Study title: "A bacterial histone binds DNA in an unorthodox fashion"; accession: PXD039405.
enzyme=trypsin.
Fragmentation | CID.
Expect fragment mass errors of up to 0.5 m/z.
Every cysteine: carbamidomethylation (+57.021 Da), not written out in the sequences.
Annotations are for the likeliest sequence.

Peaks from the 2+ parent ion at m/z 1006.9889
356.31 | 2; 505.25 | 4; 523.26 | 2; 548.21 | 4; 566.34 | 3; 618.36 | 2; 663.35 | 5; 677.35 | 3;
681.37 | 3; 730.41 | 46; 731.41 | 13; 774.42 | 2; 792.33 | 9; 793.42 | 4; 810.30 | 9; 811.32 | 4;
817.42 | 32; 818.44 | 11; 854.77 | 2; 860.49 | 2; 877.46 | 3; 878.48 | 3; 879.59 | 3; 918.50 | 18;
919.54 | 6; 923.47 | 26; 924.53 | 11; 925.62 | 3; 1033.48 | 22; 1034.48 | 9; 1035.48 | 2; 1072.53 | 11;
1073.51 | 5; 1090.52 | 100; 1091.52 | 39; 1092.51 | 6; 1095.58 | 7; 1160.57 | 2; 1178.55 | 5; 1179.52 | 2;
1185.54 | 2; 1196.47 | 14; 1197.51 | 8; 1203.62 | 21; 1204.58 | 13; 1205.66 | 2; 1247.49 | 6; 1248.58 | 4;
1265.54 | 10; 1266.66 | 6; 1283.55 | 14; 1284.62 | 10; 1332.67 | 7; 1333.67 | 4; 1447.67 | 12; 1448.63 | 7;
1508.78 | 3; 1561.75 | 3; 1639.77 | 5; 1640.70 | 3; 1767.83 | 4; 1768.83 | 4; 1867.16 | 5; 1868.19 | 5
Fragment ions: y4 = 505.25; y6 +PQ = 730.41; y7 +S = 817.42; y8 +T = 918.50; y9 +D = 1033.48; y10 +G = 1090.52; y11 +I = 1203.62; y12 +E = 1332.67; y13 +D = 1447.67; b5 = 566.34; b6 +D = 681.37; b7 +E = 810.30; b8 +I = 923.47; b10 +GD = 1095.58; b11 +T = 1196.47; b12 +S = 1283.55; b14 +PQ = 1508.78; b15 +M = 1639.77; b16 +Q = 1767.83; y3-H2O = 356.31; y10-H2O = 1072.53; y11-H2O = 1185.54; b5-H2O = 548.21; b6-H2O = 663.35; b7-H2O = 792.33; b11-H2O = 1178.55; b12-H2O = 1265.54; y6+i = 731.41; b7-H2O+i = 793.42; b7+i = 811.32; y7+i = 818.44; y8+i = 919.54; b8+i = 924.53; y9+i = 1034.48; y10+i = 1091.52; b11-H2O+i = 1179.52; b11+i = 1197.51; y11+i = 1204.58; b12-H2O+i = 1266.66; b12+i = 1284.62; y12+i = 1333.67; y13+i = 1448.63; b15+i = 1640.70; b16+i = 1768.83
Top hit: GTFFLDEIGDTSPQMQVK, secure, 99%
Modifications: none | Molecular formula: C89H137N21O30S | Mass error: +3.6 ppm | Share of listed intensity explained: 89% | Bond coverage: 11 of 17 | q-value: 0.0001 | Neutral mass: 2011.963 Da